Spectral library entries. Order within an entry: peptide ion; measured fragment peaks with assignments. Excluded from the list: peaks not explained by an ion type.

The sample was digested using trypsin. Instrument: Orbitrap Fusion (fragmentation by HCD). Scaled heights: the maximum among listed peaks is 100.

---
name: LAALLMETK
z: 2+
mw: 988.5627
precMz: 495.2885
peak_mz: [129.10, 130.09, 147.11, 157.13, 185.13, 199.18, 217.14, 227.18, 230.15, 231.10, 233.10, 245.13, 248.16, 256.17, 261.09, 298.21, 341.26, 358.22, 359.19, 362.14, 369.25, 374.17, 377.20, 487.26, 490.23, 508.24, 621.33, 734.41, 787.44, 805.45, 876.49]
intensity: [19, 7, 12, 90, 100, 5, 7, 6, 8, 2, 2, 9, 35, 39, 10, 21, 8, 4, 27, 5, 9, 7, 18, 3, 3, 39, 44, 19, 5, 40, 27]
annotation: ["y1-18", "y1-17", "y1", "a2", "b2", "internal LL-28", "internal LM-28", "internal LL", "y2-18", "internal ET", "internal ME-28", "internal LM", "y2", "b3", "internal ME", "internal ALL", "a4", "internal LLM", "y3-18", "internal MET", "b4", "internal LME", "y3", "internal LLME", "y4-18", "y4", "y5", "y6", "y7-18", "y7", "y8"]
Certainty: 99%

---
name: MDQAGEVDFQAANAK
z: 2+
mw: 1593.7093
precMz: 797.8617
peak_mz: [244.09, 247.07, 375.13, 403.23, 474.27, 749.39, 963.49, 1149.55, 1220.59]
intensity: [59, 62, 70, 54, 59, 90, 86, 100, 92]
annotation: ["internal DQ", "b2", "b3", "y4", "y5", "y7", "y9", "y11", "y12"]
Certainty: 99%

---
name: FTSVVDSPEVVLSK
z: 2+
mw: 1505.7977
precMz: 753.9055
peak_mz: [129.10, 221.13, 231.11, 234.15, 249.12, 270.15, 288.16, 314.14, 318.15, 326.17, 347.23, 417.21, 446.30, 771.46, 858.49, 973.52, 1072.59, 1171.66, 1258.69]
intensity: [19, 51, 33, 26, 21, 22, 14, 16, 84, 15, 19, 19, 34, 34, 59, 68, 100, 21, 36]
annotation: ["y1-18", "a2", "b2-18", "y2", "b2", "internal TSV-18", "internal TSV", "internal SPE", "b3-18", "internal PEV", "y3", "b4-18", "y4", "y7", "y8", "y9", "y10", "y11", "y12"]
Certainty: 99%